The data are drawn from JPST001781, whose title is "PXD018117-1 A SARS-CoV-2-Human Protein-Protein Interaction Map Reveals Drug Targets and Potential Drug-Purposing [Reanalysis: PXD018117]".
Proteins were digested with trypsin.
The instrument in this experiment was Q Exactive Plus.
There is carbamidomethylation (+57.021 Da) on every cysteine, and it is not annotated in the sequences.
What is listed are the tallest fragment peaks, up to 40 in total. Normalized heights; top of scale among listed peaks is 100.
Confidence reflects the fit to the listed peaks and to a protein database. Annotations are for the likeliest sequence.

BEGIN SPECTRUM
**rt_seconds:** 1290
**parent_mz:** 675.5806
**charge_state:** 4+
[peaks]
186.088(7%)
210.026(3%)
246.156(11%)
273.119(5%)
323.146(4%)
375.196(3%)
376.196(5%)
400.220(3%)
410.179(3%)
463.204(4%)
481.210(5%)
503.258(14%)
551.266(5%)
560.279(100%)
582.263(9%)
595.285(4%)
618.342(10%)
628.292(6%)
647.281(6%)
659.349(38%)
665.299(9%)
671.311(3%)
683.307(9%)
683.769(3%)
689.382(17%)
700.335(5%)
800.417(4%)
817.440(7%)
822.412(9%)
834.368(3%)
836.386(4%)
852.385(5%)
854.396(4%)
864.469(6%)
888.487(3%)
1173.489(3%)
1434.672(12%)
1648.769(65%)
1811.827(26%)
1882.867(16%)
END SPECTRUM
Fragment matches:
m/z 618.34: y6
m/z 689.38: y7
m/z 817.44: y8
m/z 376.20: b6++
m/z 864.47: b7
m/z 1434.67: b13
m/z 1648.77: b15
m/z 1811.83: b16
m/z 1882.87: b17
m/z 628.29: b17+++
m/z 800.42: y8-NH3
m/z 400.22: y8-H2O++
Ranking: {"RKAEEHISSSHGDVDYAQASAELAK": "probable, 90%"}
Calculated mass: 2698.2947 Da; Backbone bonds with an ion: 8 of 24; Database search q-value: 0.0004